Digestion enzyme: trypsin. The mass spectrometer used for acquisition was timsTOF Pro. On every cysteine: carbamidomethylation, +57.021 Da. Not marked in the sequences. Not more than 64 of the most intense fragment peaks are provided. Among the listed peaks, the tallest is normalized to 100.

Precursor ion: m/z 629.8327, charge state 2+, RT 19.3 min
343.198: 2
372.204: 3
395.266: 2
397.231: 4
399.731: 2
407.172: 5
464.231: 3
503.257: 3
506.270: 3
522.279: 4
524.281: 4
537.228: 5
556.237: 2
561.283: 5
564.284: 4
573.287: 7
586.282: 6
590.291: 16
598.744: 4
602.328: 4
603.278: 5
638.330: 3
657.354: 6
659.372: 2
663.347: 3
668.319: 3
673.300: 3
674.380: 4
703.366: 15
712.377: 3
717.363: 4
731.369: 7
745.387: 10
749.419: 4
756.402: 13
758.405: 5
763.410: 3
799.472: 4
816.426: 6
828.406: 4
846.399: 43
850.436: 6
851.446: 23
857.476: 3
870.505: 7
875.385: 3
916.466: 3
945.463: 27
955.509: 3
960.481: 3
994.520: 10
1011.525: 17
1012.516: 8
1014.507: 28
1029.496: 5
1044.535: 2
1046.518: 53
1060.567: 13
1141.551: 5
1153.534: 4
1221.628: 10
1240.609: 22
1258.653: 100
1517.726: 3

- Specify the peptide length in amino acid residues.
  11 residues.

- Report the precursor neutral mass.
  Multiplying (m/z − 1.00728) by 2 gives a neutral mass of 1257.651 Da.

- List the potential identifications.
  VITVDEVEAQR (very likely)

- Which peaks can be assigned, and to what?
  395.266 -> b4-H2O | 464.231 -> y8-H2O++ | 503.257 -> y4 | 602.328 -> y5 | 657.354 -> b6 | 731.369 -> y6 | 756.402 -> b7 | 846.399 -> y7 | 945.463 -> y8 | 1029.496 -> y9-NH3 | 1046.518 -> y9

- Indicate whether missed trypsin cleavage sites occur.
  Missed cleavages: none.

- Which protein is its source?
  SEC7 domain-containing protein (L916_03687, W2JLE5), residues 1814 to 1824 (shared; other genes: 6).

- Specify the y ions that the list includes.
  y4, y5, y6, y7, y8 and y9.

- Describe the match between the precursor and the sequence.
  From the calculated m/z, 629.8355, an error of -4.5 ppm follows.